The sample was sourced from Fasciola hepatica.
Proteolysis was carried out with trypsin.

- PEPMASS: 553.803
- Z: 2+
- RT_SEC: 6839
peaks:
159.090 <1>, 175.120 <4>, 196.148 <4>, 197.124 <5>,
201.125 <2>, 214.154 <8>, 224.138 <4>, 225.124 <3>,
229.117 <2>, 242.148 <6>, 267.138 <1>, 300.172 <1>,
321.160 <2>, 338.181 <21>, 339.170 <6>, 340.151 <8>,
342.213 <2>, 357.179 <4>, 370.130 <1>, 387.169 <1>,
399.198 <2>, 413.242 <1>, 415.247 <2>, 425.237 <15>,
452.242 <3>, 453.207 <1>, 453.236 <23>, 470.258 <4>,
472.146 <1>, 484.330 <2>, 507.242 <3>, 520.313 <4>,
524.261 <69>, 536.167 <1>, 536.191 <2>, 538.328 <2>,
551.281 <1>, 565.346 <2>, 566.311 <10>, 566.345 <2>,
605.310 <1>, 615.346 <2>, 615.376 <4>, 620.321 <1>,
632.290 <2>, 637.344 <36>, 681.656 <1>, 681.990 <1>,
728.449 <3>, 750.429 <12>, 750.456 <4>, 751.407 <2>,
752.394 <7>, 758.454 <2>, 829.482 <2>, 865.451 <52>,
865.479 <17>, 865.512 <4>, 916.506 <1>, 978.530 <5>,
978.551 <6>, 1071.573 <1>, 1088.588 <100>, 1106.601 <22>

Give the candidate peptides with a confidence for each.
1) QLDLLWYR, almost certain

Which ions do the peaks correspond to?
175.120	y1
338.181	y2
524.261	y3
637.344	y4
750.429	y5
865.451	y6
978.551	y7
242.148	b2
357.179	b3
470.258	b4
321.160	y2-NH3
507.242	y3-NH3
620.321	y4-NH3
224.138	b2-H2O
225.124	b2-NH3
339.170	b3-H2O
340.151	b3-NH3
452.242	b4-H2O
453.236	b4-NH3
566.311	b5-NH3
751.407	b6-H2O
752.394	b6-NH3
214.154	a2
1106.601	precursor
201.125	int. LD-CO
229.117	int. LD
300.172	int. LW
159.090	imm. W

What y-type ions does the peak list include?
y1, y2, y3, y4, y5, y6 and y7.